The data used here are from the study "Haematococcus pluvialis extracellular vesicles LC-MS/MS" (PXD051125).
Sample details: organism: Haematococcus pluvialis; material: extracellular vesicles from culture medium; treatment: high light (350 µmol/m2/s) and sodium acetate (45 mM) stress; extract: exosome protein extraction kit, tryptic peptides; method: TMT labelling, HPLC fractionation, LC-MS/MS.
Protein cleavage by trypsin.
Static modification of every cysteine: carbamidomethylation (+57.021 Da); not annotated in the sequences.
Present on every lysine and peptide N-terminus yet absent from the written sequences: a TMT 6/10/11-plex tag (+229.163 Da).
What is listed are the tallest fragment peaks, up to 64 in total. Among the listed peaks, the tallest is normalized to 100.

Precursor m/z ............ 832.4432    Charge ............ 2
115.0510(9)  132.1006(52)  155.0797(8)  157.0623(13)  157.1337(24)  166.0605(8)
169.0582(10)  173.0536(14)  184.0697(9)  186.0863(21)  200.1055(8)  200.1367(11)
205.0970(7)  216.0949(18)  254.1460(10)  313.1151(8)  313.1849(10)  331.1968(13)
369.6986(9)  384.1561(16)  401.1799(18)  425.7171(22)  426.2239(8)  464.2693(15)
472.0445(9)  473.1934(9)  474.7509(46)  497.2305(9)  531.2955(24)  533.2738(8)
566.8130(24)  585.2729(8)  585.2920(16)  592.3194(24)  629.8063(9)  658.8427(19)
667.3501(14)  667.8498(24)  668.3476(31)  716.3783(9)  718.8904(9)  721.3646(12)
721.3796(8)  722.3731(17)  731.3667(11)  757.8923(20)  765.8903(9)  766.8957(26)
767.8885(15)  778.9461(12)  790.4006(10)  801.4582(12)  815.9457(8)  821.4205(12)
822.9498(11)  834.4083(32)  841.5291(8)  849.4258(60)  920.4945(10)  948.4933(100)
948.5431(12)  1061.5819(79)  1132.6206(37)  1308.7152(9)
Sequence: AYQEQVLANSQAL
Chance of being right: 0.99
PTMs: only the fixed ones
Molecular formula: C70[13C]4H119N18[15N]O24
Calculated mass: 1662.8780 Da
Precursor mass error: -3.7 ppm
Explained intensity: 38%
Cleavages seen: 9 of 12
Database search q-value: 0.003
Source protein: glycine hydroxymethyltransferase (HaLaN_14894, A0A699Z6E5)
Measured neutral mass: 1662.872 Da
Interpreted peaks: y1 = 132.1006 | y3-H2O = 313.1849 | y3 = 331.1968 | b2 = 464.2693 | y6-H2O = 585.2920 | b3 = 592.3194 | y7 = 716.3783 | b4 = 721.3646 | b5 = 849.4258 | a6 = 920.4945 | b6 = 948.4933 | b7 = 1061.5819 | b8 = 1132.6206